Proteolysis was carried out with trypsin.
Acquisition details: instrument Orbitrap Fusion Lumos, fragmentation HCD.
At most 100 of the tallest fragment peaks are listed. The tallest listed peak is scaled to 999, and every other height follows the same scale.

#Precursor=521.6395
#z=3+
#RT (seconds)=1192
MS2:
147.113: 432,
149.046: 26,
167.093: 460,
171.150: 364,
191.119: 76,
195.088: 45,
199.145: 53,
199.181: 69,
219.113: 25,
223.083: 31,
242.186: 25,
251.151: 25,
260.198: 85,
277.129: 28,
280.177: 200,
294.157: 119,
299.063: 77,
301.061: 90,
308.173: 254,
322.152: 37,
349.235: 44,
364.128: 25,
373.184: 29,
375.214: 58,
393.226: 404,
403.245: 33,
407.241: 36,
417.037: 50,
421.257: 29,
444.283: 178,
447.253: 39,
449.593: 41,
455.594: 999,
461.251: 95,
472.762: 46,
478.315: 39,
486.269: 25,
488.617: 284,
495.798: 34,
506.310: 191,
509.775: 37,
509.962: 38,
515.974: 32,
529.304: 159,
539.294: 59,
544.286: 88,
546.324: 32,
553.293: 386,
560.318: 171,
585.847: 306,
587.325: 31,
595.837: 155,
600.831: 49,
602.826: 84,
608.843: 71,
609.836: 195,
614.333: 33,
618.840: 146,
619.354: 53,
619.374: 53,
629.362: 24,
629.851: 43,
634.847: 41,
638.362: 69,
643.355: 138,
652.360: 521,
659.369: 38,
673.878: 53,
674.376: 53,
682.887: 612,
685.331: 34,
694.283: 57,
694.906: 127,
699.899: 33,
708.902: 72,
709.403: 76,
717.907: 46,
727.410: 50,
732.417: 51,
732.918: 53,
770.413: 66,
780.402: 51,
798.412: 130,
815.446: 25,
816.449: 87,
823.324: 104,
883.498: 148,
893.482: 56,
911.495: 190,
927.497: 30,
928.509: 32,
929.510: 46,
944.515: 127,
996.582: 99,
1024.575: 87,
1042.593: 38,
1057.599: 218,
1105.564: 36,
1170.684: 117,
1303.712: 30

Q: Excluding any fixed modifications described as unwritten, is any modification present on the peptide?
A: Yes, namely carbamidomethylation on H3.

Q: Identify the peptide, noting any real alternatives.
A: VVH(cam)IIQSREPSLK
Estimated confidence: 90%

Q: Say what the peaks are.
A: 147.113 = y1, 260.198 = y2, 444.283 = y4, 944.515 = y8, 472.762 = y8++, 1057.599 = y9, 529.304 = y9++, 1170.684 = y10, 585.847 = y10++, 682.887 = y11++, 455.594 = y11+++, 732.417 = y12++, 488.617 = y12+++, 199.145 = b2, 393.226 = b3, 506.310 = b4, 495.798 = b8++, 560.318 = b9++, 608.843 = b10++, 1303.712 = b11, 652.360 = b11++, 708.902 = b12++, 242.186 = y2-H2O, 927.497 = y8-NH3, 673.878 = y11-H2O++, 674.376 = y11-NH3++, 375.214 = b3-H2O, 643.355 = b11-H2O++, 699.899 = b12-H2O++, 171.150 = a2, 478.315 = a4, 280.177 = internal-H(cam)I-CO, 294.157 = internal-VH(cam), 308.173 = internal-H(cam)I, 373.184 = internal-SRE, 407.241 = internal-VH(cam)I, 421.257 = internal-H(cam)II, 709.403 = b12++ isotope, 732.918 = y12++ isotope